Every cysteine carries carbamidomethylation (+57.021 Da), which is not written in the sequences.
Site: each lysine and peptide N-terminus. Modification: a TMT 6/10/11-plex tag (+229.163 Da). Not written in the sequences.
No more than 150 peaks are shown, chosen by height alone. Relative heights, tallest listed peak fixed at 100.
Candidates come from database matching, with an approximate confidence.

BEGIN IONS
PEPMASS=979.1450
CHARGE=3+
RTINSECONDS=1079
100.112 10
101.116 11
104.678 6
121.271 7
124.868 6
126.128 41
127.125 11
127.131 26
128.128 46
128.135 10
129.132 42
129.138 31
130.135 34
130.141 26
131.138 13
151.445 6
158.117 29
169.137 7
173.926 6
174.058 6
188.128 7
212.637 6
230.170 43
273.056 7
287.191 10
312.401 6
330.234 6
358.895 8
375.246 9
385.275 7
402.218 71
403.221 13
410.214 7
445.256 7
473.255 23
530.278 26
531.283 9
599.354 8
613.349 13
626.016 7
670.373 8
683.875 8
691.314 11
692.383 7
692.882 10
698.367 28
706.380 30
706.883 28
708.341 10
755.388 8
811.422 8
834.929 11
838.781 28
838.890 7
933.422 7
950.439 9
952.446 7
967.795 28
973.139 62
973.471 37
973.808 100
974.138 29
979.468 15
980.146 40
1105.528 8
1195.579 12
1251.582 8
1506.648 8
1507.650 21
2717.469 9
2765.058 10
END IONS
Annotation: {"126.128": "tag reporter", "127.125": "tag reporter", "127.131": "tag reporter", "128.128": "tag reporter", "128.135": "tag reporter", "129.132": "tag reporter", "129.138": "tag reporter", "130.135": "tag reporter", "130.141": "tag reporter", "131.138": "tag reporter", "230.170": "whole tag", "287.191": "b1", "402.218": "b2", "403.221": "b2 iso1", "445.256": "a3", "473.255": "b3", "530.278": "b4", "531.283": "b4 iso1", "613.349": "b9 2+", "670.373": "a6", "698.367": "b6", "706.380": "b11 2+", "706.883": "b11 2+ iso1", "755.388": "b7", "834.929": "b14 2+", "973.139": "prec-H2O 3+", "973.471": "prec-H2O 3+ iso1", "973.808": "prec-H2O 3+ iso2", "974.138": "prec-H2O 3+ iso3", "1507.650": "y16-NH3"}
ID: GDAGPAGP[Oxidation]KGEP[Oxidation]GSPGENGAPGQMGPR
ID confidence: doubtful, 30%
Not ruled out: -
Precursor neutral mass: 2934.413 Da

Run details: Material from Mus musculus was analysed. The sample: strain: C57BL/6 background; material: tibialis anterior muscle; health: mixed: healthy and Duchenne muscular dystrophy models; multiplexed genotypes: wild type, mdx, mdx52 (3 mice each); fraction: IEF fraction 57. Digested with trypsin. Run on Q Exactive, fragmented with HCD.